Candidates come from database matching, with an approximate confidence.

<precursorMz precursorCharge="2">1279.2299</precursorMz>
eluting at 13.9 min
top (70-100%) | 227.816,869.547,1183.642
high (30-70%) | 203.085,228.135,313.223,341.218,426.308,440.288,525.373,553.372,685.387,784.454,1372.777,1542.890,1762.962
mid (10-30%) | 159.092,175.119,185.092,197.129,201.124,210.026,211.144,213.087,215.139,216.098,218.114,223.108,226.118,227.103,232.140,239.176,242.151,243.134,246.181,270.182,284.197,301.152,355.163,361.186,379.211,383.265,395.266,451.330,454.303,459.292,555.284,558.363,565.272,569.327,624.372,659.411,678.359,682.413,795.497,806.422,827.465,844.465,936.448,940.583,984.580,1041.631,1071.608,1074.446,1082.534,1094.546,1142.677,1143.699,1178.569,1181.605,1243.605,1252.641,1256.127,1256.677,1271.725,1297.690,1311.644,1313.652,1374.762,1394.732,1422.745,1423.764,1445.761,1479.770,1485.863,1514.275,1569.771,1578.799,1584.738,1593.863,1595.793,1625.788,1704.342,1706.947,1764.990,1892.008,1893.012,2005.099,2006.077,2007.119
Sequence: GIGLIVLEGYGLTETTAPITVNVVK (99%)
Calculated monoisotopic mass: 2556.4415 Da | Precursor mass error: +1.5 ppm | Bond coverage: 18 of 24 | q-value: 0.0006 | Precursor neutral mass: 2556.445 Da
Ion assignments: 246.181 -> y2, 459.292 -> y4, 558.363 -> y5, 659.411 -> y6, 869.547 -> y8, 940.583 -> y9, 1041.631 -> y10, 1142.677 -> y11, 1271.725 -> y12, 1372.777 -> y13, 1485.863 -> y14, 1542.890 -> y15, 1762.962 -> y17, 1892.008 -> y18, 2005.099 -> y19, 228.135 -> b3, 341.218 -> b4, 454.303 -> b5, 553.372 -> b6, 795.497 -> b8, 844.465 -> y16-H2O²⁺, 313.223 -> a4, 426.308 -> a5, 525.373 -> a6, 284.197 -> internal IGL, 383.265 -> internal GLIV, 624.372 -> internal PITVNV, 1893.012 -> y18 13C

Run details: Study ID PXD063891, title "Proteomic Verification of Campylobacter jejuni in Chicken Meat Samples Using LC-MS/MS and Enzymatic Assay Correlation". Bacterial colonies isolated from retail chicken meat, screened with a chromogenic hippuricase assay for Campylobacter jejuni, were analysed by shotgun proteomics to verify species identity. Isolates with both positive and negative enzymatic results were included. Protein cleavage by trypsin. Data were collected on Orbitrap Exploris 240.